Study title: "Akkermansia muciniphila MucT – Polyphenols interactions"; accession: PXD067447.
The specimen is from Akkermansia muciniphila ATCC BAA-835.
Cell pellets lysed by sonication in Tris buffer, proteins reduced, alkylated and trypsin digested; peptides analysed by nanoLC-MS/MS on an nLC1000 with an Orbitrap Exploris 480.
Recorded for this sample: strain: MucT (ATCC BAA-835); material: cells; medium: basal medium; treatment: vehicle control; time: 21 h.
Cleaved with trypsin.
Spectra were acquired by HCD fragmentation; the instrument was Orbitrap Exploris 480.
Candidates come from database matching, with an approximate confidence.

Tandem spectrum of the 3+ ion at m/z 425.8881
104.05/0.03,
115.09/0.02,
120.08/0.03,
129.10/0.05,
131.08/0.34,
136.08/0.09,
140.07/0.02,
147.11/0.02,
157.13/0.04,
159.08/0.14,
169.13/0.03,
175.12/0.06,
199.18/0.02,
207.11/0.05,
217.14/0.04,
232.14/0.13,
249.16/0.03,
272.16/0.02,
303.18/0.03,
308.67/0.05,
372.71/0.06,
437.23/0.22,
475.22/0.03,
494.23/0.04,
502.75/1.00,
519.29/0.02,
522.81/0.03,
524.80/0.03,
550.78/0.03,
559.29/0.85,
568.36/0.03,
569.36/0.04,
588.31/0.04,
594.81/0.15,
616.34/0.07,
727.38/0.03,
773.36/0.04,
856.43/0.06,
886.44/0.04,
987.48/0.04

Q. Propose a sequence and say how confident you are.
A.
1. SAIMERINEGR (confidence 0.99)

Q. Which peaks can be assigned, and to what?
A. y(8)^2+ = 502.75, y(9)^2+ = 559.29, a(2) = 131.08, y(7)^2+ = 437.23, y(10)^2+ = 594.81, b(2) = 159.08, y(2) = 232.14, y(6)^2+ = 372.71, y(1) = 175.12, y(7)-17 = 856.43, y(5) = 588.31, y(8)-17 = 987.48, y(8)-17^2+ = 494.23, y(9)-17^2+ = 550.78, y(4) = 475.22, imm M = 104.05, b(3) = 272.16

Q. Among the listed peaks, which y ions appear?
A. y1, y2, y4, y5, y6, y7, y8, y9 and y10.

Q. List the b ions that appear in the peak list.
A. b2 and b3.

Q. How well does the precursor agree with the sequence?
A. m/z calculated: 425.8873. Resulting error: +1.8 ppm.